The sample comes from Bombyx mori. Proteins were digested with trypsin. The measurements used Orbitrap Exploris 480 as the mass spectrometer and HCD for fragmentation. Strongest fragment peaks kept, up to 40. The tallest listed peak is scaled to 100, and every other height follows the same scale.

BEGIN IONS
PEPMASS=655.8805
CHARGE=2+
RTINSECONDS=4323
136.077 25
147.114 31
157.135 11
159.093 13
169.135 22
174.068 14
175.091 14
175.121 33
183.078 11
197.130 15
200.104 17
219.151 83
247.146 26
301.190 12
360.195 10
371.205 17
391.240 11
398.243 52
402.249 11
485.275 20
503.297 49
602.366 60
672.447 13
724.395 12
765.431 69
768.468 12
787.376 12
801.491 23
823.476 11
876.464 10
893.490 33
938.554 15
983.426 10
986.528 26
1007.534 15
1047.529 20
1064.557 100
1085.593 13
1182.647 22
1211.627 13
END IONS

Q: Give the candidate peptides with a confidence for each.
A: KPVYVLTESFK
ID confidence: probable, 90%

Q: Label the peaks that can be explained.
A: 147.114 [y1], 724.395 [y6], 986.528 [y8], 1085.593 [y9], 1182.647 [y10], 801.491 [b7], 136.077 [imm. Y]
Probable co-eluting peptide: VFGNQYVTNIR (2+, m/z 655.85): 175.121 [y1], 247.146 [b2], 402.249 [y3], 503.297 [y4], 602.366 [y5], 765.431 [y6], 893.490 [y7], 1007.534 [y8], 1064.557 [y9], 1211.627 [y10]